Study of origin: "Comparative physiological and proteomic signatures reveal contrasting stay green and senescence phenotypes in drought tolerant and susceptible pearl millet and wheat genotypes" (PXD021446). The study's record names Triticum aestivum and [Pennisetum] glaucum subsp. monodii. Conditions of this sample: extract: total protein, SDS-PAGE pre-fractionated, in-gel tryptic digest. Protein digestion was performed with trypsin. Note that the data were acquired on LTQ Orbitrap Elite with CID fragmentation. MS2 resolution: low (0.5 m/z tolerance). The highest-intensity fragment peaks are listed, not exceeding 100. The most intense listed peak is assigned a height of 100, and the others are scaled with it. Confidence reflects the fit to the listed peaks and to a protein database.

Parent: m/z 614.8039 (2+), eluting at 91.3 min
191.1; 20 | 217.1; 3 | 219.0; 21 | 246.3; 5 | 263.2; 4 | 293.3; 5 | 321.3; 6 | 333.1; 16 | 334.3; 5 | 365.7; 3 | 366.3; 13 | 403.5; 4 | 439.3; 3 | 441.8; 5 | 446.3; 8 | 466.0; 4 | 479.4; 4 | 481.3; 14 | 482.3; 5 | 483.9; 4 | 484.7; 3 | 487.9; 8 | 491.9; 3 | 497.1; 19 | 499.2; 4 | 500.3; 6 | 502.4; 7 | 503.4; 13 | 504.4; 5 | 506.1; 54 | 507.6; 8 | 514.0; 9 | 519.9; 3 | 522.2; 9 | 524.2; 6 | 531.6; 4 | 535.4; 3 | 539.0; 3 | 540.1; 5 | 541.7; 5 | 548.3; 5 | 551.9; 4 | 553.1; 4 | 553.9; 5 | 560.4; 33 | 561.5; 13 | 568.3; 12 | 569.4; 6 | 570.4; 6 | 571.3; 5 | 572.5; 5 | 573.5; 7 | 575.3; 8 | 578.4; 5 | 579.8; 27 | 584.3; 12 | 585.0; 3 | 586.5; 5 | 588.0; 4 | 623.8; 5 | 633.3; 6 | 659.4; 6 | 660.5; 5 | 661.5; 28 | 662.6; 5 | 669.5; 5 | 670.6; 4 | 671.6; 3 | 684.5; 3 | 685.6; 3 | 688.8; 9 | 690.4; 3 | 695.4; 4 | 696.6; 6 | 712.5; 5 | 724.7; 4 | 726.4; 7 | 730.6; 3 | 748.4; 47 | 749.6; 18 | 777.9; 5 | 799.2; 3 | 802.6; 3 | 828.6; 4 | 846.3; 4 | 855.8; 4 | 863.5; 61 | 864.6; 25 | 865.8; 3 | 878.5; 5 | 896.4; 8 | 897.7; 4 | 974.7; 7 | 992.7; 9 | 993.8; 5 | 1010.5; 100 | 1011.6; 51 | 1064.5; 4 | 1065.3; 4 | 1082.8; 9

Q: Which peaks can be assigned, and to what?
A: 333.1 is y2 +WK, 446.3 is y3 +L, 503.4 is y4 +G, 560.4 is y5 +G, 661.5 is y6 +T, 748.4 is y7 +S, 863.5 is y8 +D, 1010.5 is y9 +F, 506.1 is y9(2+), 366.3 is b3 +AFF, 481.3 is b4 +D, 568.3 is b5 +S, 726.4 is b7 +TG, 896.4 is b9 +GL, 878.5 is b9-H2O, 1064.5 is b10-H2O, 191.1 is a2, 482.3 is b4 M+1, 504.4 is y4 M+1, 561.5 is y5 M+1, 569.4 is b5 M+1, 662.6 is y6 M+1, 749.6 is y7 M+1, 864.6 is y8 M+1, 1011.6 is y9 M+1

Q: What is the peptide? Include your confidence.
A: {"AFFDSTGGLWK": "secure, 99%"}

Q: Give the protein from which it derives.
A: NAD(P)H dehydrogenase (quinone) (CFC21_099349, A0A9R1N1U8, Triticum aestivum), residues 92 to 102; it is shared, with other genes numbering 1.

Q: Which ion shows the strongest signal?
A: m/z 1010.5 = y9; the last 9 residues (FDSTGGLWK), charge 1+.